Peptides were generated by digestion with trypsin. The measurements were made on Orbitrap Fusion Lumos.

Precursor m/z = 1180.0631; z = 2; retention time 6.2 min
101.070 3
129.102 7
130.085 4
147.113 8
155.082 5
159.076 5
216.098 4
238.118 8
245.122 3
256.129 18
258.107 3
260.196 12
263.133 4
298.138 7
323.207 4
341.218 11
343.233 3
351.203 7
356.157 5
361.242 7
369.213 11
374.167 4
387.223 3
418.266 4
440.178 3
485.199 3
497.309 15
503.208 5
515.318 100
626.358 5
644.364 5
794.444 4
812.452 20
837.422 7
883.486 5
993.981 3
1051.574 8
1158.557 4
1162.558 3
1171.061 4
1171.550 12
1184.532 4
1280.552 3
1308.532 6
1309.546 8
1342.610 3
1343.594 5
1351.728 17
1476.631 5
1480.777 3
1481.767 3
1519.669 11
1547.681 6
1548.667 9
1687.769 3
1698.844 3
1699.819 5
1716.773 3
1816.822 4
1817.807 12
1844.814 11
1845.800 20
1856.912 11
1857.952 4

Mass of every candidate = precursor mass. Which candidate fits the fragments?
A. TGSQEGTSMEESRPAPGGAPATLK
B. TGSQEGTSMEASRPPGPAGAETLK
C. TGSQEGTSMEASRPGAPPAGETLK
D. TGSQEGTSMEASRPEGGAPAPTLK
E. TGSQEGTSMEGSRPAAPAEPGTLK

Answer: E

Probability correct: 99%
Assigned peaks:
y1 +K: 147.113
y2 +L: 260.196
y3 +T: 361.242
y4 +G: 418.266
y5 +P: 515.318
y6 +E: 644.364
y8 +PA: 812.452
y9 +A: 883.486
y11 +PA: 1051.574
y14 +GSR: 1351.728
y15 +E: 1480.777
y17 +SM: 1698.844
y19 +GT: 1856.912
b2 +TG: 159.076
b4 +SQ: 374.167
b5 +E: 503.208
b13: 1308.532
b15 +PA: 1476.631
b16 +A: 1547.681
b19 +PAE: 1844.814
y1-18: 129.102
y1-17: 130.085
y3-18: 343.233
y5-18: 497.309
y6-18: 626.358
y8-18: 794.444
b4-18: 356.157
b5-18: 485.199
a13: 1280.552
a16: 1519.669
p-18^2: 1171.061
p-17^2: 1171.550
int(PG): 155.082
int(SQ): 216.098
int(PGT-18): 238.118
int(PGT): 256.129
int(QE): 258.107
int(PAE): 298.138
int(PGTL): 369.213
Imm-Q: 101.070
b13+i: 1309.546